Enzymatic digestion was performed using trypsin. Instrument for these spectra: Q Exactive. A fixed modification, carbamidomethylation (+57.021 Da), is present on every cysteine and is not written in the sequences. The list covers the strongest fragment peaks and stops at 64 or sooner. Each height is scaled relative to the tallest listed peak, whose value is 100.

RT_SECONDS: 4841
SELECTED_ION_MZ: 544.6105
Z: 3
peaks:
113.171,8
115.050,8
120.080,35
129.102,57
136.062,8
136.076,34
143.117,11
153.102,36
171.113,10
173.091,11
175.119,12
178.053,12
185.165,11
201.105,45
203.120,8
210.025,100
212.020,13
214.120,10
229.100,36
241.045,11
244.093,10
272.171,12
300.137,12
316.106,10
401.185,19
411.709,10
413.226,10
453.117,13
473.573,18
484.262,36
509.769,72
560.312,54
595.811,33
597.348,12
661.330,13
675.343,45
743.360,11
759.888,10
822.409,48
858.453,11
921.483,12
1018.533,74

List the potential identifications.
- GGVPMATPVFDGAKER [near certain, 99%]

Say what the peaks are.
115.050  b2
120.080  imm F
173.091  AT internal
175.119  y1
201.105  PM-CO internal
214.120  b3
229.100  PM internal
244.093  DGA internal
300.137  PMA internal
401.185  PMAT internal
411.709  y7(2+)
473.573  y13(3+)
509.769  y9(2+)
560.312  y5
595.811  y11(2+)
661.330  y12(2+)
675.343  y6
822.409  y7
921.483  y8
1018.533  y9